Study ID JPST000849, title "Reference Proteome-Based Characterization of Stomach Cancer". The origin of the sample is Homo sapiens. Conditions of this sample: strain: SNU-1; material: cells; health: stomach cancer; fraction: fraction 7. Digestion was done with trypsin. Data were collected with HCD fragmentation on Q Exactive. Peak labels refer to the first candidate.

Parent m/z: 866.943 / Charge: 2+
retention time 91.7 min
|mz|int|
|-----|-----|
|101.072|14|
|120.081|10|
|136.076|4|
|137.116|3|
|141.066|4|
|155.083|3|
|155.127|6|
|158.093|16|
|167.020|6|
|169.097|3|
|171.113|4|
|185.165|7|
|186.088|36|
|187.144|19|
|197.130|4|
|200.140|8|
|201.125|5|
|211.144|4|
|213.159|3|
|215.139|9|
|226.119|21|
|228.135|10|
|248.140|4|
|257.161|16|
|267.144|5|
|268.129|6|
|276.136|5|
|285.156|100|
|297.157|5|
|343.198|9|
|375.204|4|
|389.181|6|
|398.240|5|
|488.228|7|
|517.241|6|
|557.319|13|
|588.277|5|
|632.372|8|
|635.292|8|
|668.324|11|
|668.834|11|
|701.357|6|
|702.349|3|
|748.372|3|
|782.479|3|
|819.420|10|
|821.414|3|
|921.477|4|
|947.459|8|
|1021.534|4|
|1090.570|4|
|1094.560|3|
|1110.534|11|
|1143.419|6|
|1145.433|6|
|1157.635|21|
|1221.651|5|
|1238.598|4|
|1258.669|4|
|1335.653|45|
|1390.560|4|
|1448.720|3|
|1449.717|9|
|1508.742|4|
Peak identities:
y1 +K(+8)	155.127
y4 +SMD	488.228
y5 +F	635.292
y6 +L	748.372
y7 +A	819.420
y8 +Q	947.459
y9 +Y	1110.534
y10 +Q	1238.598
y11 +P	1335.653
y11^2+	668.324
y12 +I	1448.720
b2 +NA	186.088
b3 +V	285.156
b4 +I	398.240
y1-H2O	137.116
b3-H2O	267.144
b3-NH3	268.129
a2	158.093
a3	257.161
internal-AV	171.113
internal-VI-CO	185.165
internal-IP	211.144
internal-VI	213.159
internal-PQ	226.119
internal-PQY	389.181
internal-PQYQ	517.241
internal-PQYQA	588.277
internal-PQYQAL	701.357
imm(Q)	101.072
imm(F)	120.081
imm(Y)	136.076
Best candidate: NAVIPQYQALFSMDK(+8)
Confidence: near certain, 99%
Also possible: none
Mods: a heavy SILAC label on K15; Chemical formula: C72[13C]6H121N17[15N]2O23S; Share of listed intensity explained: 65%; Backbone bonds with an ion: 11 of 14; Protein's organism: Homo sapiens